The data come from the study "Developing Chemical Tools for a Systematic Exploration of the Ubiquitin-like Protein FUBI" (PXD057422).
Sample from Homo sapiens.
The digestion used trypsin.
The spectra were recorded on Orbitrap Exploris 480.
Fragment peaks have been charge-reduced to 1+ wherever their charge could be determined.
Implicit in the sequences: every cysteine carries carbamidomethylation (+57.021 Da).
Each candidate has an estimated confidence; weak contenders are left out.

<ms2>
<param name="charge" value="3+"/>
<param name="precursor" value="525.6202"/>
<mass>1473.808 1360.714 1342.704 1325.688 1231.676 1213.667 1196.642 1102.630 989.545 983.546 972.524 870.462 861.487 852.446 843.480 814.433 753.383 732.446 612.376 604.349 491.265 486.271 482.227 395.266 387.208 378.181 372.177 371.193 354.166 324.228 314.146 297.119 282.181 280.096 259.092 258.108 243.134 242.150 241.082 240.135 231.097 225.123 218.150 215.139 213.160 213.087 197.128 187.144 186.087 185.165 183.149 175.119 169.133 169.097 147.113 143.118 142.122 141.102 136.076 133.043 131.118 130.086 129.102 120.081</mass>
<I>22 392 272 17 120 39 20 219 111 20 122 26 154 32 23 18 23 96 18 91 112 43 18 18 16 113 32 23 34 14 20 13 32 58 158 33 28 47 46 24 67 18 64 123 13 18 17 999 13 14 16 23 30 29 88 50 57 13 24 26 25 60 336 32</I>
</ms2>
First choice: TIEELQQ(+0.98)KILCAK, 0.99
Elemental formula: C68H119N17O23S
Calculated monoisotopic mass: 1573.8385 Da
Mass error: +0.1 ppm
Explained intensity: 84%
Backbone bonds with an ion: 12 of 12
Residues the ladder does not order: none
Fragment annotation:
147.11	y1
218.15	y2
378.18	y3
491.27	y4
604.35	y5
732.45	y6
861.49	y7
989.55	y8
1102.63	y9
1231.68	y10
1360.71	y11
1473.81	y12
215.14	b2
129.10	y1-H2O
130.09	y1-NH3
972.52	y8-NH3
1213.67	y10-H2O
1342.70	y11-H2O
197.13	b2-H2O
187.14	a2
225.12	internal-IE-H2O
231.10	internal-EE-CO
241.08	internal-EE-H2O
242.15	internal-LQ
243.13	internal-IE
258.11	internal-QQ(+0.98)
259.09	internal-EE
354.17	internal-IEE-H2O
371.19	internal-ELQ
372.18	internal-IEE
387.21	internal-ILC
133.04	imm C(cam)